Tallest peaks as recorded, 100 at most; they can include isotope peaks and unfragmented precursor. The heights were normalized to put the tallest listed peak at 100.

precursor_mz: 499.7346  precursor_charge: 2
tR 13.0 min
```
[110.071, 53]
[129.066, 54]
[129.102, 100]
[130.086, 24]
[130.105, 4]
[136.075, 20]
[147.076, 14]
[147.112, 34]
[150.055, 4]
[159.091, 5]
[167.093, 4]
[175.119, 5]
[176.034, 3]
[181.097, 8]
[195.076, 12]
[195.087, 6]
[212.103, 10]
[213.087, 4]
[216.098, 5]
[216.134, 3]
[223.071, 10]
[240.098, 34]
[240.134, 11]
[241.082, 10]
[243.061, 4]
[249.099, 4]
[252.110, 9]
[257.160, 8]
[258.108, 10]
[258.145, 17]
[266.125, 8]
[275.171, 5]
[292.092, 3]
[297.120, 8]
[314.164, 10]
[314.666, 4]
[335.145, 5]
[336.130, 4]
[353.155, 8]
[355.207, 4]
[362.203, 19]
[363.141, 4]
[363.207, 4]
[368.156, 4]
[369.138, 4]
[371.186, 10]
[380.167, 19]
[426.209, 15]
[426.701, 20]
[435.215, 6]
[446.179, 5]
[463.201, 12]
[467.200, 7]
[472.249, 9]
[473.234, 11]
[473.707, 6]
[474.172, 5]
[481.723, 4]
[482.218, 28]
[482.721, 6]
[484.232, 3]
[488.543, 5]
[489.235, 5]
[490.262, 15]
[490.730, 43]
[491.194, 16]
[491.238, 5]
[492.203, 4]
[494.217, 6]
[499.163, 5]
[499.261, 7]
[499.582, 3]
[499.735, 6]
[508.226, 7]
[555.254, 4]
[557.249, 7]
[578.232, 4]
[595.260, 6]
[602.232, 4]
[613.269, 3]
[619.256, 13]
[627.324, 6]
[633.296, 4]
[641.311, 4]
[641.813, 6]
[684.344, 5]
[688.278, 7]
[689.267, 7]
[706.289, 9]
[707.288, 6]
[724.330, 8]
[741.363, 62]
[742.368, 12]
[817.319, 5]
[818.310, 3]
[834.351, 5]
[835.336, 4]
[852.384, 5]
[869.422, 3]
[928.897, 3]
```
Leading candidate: EQGGHQSQK
P(correct): 99%
Precursor mass error: -3.1 ppm; Intensity explained: 64%; Neutral mass: 997.455 Da; Order taken from the database: none
Explained peaks: y1-H2O = 129.102, y7 = 741.363, Imm-H = 110.071, prec-H2O^2 = 490.730, y1 = 147.112, b2-H2O = 240.098, y1-NH3 = 130.086, y8-NH3^2 = 426.701, y3 = 362.203, internal-QGGH = 380.167, y2-NH3 = 258.145, b5-H2O = 491.194, y8-H2O^2 = 426.209, y4 = 490.262, b6-H2O = 619.256, y7 13C = 742.368, y4-NH3 = 473.234, b2-NH3 = 241.082, b2 = 258.108, y7^2 = 371.186, y5^2 = 314.164, internal-GGH = 252.110, b7-H2O = 706.289, y4-H2O = 472.249, internal-HQ = 266.125, y2-H2O = 257.160, y7-NH3 = 724.330, b3-H2O = 297.120, internal-HQS = 353.155, prec^2 = 499.735, y8^2 = 435.215, b7-H2O 13C = 707.288, internal-GH = 195.087, y5 = 627.324, y2 = 275.171, b8-H2O = 834.351, y6 = 684.344, internal-QS = 216.098, internal-HQS-H2O = 335.145, y3 13C = 363.207, y5^2 13C = 314.666, b8-NH3 = 835.336, y1-H2O 13C = 130.105, internal-GH-CO = 167.093, y8 = 869.422

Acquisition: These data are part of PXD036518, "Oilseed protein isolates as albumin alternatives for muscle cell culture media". The enzyme used for digestion was trypsin. Fragmentation by HCD; spectra measured on Orbitrap Exploris 480.